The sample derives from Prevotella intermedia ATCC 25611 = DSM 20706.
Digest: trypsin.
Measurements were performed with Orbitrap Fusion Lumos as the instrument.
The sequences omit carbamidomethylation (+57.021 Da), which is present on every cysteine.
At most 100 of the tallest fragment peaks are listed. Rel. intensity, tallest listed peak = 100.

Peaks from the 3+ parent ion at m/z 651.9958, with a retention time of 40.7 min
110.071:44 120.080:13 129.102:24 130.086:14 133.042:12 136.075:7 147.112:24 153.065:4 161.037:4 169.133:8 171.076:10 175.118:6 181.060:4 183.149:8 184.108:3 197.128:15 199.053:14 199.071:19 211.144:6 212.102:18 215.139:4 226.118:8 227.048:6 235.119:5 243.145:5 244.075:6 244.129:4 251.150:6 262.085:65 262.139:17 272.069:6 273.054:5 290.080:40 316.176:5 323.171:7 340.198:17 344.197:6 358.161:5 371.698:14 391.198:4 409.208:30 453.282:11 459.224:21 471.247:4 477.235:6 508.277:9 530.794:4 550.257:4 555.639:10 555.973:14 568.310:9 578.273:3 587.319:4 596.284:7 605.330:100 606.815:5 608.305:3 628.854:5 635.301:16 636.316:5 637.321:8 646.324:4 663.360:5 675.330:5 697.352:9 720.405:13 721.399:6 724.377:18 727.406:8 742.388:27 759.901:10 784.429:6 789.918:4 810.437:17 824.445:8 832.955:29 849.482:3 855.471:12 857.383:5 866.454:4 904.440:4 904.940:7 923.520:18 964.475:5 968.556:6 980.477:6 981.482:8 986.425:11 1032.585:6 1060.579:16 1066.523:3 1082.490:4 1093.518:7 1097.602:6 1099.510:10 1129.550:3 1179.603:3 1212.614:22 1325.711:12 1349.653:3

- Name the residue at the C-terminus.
  The residue is lysine (K).

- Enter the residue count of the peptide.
  The peptide is 16 residues long.

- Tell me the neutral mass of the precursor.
  1952.966 Da, where the mass equals 3 times (m/z − 1.00728).

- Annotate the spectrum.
  y1 (147.112) | y2 (262.139) | y3 (409.208) | y4 (508.277) | y5 (605.330) | y6 (742.388) | y6²⁺ (371.698) | y7 (855.471) | y8 (968.556) | y9 (1097.602) | y10²⁺ (606.815) | y11 (1325.711) | y11²⁺ (663.360) | y12²⁺ (727.406) | y13²⁺ (784.429) | y14²⁺ (832.955) | y14³⁺ (555.639) | b2 (290.080) | b7 (857.383) | b8 (986.425) | b9 (1099.510) | b9²⁺ (550.257) | b11 (1349.653) | b11²⁺ (675.330) | b15²⁺ (904.440) | y1-H2O (129.102) | y1-NH3 (130.086) | y2-H2O (244.129) | y3-H2O (391.198) | y5-H2O (587.319) | y6-H2O (724.377) | y14-NH3²⁺ (824.445) | b2-H2O (272.069) | b9-NH3 (1082.490) | a1 (133.042) | a2 (262.085) | prec-NH3³⁺ (646.324) | int PV-CO (169.133) | int PN-CO (184.108) | int PV (197.128) | int PN (212.102) | int HP (235.119) | int NK (243.145) | int LH (251.150) | int PNK (340.198) | int PVF (344.197) | int LDE (358.161) | int PNKL (453.282) | int PVFD (459.224) | int LDEL (471.247) | int PNKLD (568.310) | int PNKLDE (697.352) | immonium H (110.071) | immonium F (120.080) | y14³⁺ 13C (555.973) | b15²⁺ 13C (904.940)

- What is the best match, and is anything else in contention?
  CEPNKLDELLHPVFDK (prob. 0.99)